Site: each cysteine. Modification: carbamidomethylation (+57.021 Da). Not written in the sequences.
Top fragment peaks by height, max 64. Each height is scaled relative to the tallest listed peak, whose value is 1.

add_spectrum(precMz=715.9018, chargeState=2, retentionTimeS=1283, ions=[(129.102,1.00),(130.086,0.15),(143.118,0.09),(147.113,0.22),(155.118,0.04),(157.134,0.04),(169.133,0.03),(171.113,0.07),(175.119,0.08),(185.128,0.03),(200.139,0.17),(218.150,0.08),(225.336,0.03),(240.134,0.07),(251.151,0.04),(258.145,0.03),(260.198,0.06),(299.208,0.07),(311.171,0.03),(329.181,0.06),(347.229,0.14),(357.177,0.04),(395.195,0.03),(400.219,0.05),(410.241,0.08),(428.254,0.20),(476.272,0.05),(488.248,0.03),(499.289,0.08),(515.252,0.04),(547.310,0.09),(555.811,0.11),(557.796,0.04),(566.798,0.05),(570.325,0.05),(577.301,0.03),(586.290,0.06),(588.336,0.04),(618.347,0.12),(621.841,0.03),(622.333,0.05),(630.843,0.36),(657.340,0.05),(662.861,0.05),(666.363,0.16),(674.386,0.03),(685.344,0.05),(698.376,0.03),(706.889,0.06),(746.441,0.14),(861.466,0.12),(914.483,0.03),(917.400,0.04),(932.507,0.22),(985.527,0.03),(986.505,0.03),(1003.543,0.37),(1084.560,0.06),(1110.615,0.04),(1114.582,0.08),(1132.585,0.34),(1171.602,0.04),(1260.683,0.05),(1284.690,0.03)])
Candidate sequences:
* VAKEAADKAAESLK | near certain, 99%
PTMs: none | Molecular formula: C61H107N17O22 | Monoisotopic mass: 1429.7777 Da | Mass error: +8.0 ppm | Explained intensity: 83% | Bond coverage: 13 of 13 | Source protein: Large ribosomal subunit protein bL12 (rplL, A0ABY6I9Y2) | Species: Streptomyces peucetius | Precursor neutral mass: 1429.789 Da
Interpreted peaks: 129.102 y1-H2O | 1003.543 y10 | 630.843 y12^2 | 1132.585 y11 | 932.507 y9 | 147.113 y1 | 428.254 b4 | 200.139 internal AK | 666.363 y13^2 | 130.086 y1-NH3 | 746.441 y7 | 347.229 y3 | 618.347 y6 | 861.466 y8 | 547.310 y5 | 143.118 a2 | 499.289 b5 | 1114.582 y11-H2O | 410.241 b4-H2O | 171.113 b2 | 299.208 b3 | 240.134 internal KE-H2O | 1084.560 b11 | 706.889 p-H2O^2 | 260.198 y2 | 329.181 internal AKE | 566.798 y11^2 | 570.325 b6 | 400.219 internal AKEA | 622.333 y12-NH3^2 | 1260.683 y12 | 476.272 y4 | 557.796 y11-H2O^2 | 1171.602 b12 | 985.527 y10-H2O | 311.171 internal AKE-H2O | 1284.690 b13 | 258.145 internal KE | 577.301 b12-H2O^2 | 621.841 y12-H2O^2

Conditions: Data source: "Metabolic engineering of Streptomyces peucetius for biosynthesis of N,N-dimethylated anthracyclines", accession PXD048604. The sample is from Streptomyces peucetius subsp. caesius. Enzyme: trypsin. Fragmentation by HCD; spectra measured on Q Exactive HF.